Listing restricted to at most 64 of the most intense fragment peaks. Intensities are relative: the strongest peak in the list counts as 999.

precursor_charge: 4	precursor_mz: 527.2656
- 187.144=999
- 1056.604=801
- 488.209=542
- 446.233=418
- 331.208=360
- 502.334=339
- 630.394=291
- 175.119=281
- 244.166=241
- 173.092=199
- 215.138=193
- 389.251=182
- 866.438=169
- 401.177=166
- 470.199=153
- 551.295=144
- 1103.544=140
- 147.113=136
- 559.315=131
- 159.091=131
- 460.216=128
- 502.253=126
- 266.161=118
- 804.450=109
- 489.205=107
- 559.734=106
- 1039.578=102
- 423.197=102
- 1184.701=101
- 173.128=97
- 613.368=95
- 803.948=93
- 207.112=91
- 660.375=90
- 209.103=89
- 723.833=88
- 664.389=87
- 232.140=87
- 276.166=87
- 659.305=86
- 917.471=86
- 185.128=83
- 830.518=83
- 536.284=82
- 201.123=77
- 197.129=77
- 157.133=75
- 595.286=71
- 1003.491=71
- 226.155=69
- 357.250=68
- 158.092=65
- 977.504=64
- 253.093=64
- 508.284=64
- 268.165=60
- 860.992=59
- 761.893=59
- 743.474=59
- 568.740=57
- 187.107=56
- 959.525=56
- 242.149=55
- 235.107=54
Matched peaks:
- b4, 488.209
- y4, 446.233
- y3, 331.208
- y1, 175.119
- b8, 866.438
- b3, 401.177
- b4-H2O, 470.199
- y9, 1103.544
- y5, 559.315
- W immonium, 159.091
- a4, 460.216
- b9++, 502.253
- y6, 660.375
- b12++, 723.833
- y2, 232.140
- y8, 917.471
- b10++, 595.286
- b9, 1003.491
- y1-NH3, 158.092
Candidate sequences:
  RDESPPLAHWQETLDVGR (almost certain)
Modified residues: none
Elemental formula: C91H140N28O30
Monoisotopic mass: 2105.0290 Da
Precursor error: +2.0 ppm
Bonds covered: 11 of 17
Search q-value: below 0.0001
Precursor neutral mass: 2105.033 Da
Another precursor seems to contribute: TLTALGLDHKPESIQLITR, charge 4, m/z 527.30; its peaks: b2 215.138, y2 276.166, y3 389.251, y4 502.334, y5 630.394, y6 743.474, y9 1056.604, y10 1184.701

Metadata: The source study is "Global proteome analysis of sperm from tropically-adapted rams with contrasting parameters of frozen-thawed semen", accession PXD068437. Origin (species): Ovis aries. Label-free shotgun proteomics of sperm from tropically adapted hair rams classified as high or low semen freezability based on the loss of post-thaw motility. Each ram contributed two pooled sperm samples, from odd- and even-numbered collection days, each run in technical duplicate. The aim was to find proteins linked to sperm cryotolerance. The sample was digested using trypsin. The spectra were recorded on Q Exactive Plus.